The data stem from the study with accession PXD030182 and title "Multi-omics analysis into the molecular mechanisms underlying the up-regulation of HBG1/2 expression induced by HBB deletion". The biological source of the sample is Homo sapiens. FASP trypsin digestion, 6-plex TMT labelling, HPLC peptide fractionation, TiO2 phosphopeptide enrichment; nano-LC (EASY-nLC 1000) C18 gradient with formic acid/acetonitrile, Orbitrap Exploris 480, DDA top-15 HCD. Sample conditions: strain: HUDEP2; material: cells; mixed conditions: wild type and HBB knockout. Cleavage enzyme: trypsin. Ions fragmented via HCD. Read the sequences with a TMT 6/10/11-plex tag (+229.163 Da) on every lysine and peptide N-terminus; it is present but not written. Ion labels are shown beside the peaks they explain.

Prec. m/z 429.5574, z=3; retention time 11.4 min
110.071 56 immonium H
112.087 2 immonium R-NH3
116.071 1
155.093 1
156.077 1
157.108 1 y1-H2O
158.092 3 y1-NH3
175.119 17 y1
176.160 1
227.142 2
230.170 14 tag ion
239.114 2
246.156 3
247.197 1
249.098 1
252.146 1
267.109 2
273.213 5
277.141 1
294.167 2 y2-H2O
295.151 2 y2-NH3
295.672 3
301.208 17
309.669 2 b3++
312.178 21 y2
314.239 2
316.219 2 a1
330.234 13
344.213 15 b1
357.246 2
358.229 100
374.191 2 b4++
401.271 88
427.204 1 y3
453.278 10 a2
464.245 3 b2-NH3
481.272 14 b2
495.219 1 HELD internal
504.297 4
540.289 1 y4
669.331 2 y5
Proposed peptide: NHHELDHR
Confidence: secure, 99%
Competing matches: none close
PTMs: only the fixed ones
Elemental formula: C51[13C]4H84N19[15N]O16
Precursor error: +1.9 ppm
Explained intensity: 41%
Backbone bonds with an ion: 7 of 7
Taxon: Homo sapiens